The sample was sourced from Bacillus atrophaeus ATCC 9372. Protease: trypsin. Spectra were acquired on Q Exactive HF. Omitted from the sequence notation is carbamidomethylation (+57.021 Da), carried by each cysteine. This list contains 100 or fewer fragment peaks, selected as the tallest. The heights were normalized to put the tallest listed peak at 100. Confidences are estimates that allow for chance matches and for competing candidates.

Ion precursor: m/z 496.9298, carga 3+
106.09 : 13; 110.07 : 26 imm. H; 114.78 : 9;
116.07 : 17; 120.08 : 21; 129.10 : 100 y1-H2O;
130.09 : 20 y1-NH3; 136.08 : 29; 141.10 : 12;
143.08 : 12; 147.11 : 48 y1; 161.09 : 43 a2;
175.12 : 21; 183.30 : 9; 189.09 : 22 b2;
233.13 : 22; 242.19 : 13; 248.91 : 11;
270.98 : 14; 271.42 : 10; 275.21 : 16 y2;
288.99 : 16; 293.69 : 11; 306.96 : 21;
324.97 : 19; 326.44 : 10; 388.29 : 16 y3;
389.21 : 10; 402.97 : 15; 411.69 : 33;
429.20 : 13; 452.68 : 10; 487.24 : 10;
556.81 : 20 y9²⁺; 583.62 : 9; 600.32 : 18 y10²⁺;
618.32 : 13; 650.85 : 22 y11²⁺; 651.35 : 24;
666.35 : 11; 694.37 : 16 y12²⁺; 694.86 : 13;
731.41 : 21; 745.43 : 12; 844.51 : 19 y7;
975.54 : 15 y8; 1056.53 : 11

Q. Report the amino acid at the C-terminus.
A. K, lysine.

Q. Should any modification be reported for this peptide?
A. None.

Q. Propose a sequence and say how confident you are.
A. TSTSHMVDEILKK (firm)

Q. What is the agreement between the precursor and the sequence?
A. theoretical_mz=496.9291; error=+1.5 ppm.

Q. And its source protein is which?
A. UDP-N-acetylmuramoyl-L-alanyl-D-glutamate--2,6-diaminopimelate ligase (murE, A0ABN3Z842), residues 114 to 126.